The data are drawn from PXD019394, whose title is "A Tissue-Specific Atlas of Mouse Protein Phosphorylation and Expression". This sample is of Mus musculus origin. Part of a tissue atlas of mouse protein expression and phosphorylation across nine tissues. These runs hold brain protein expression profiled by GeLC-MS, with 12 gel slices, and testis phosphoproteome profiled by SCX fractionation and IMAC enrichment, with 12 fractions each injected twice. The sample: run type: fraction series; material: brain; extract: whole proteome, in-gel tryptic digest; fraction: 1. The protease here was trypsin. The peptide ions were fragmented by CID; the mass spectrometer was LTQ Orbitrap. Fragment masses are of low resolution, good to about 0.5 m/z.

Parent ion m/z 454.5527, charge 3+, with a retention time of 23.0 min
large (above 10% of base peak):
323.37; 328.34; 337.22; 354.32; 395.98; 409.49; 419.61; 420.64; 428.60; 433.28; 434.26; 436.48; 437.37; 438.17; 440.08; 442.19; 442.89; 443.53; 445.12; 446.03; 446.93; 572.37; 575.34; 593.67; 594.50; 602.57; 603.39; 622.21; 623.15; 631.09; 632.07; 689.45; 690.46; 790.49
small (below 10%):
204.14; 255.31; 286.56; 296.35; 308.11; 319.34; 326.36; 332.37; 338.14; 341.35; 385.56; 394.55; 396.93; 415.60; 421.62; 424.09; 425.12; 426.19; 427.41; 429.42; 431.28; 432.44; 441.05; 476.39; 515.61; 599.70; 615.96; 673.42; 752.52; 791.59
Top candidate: TGYHITGGNEQGK
ID confidence: secure
PTMs: none | Precursor error: -0.6 ppm | Share of listed intensity explained: 30% | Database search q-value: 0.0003 | Protein: Protocadherin Fat 2 (Fat2, Q5F226) | Precursor neutral mass: 1360.636 Da
Identified fragments: y2 = 204.14; y3 = 332.37; y5 = 575.34; y7 = 689.45; y8 = 790.49; y8(2+) = 395.98; y11(2+) = 602.57; y12(2+) = 631.09; b5 = 572.37; b6 = 673.42; b6(2+) = 337.22; b8(2+) = 394.55; b6-H2O(2+) = 328.34; a4 = 431.28; y7 M+1 = 690.46; y8 M+1 = 791.59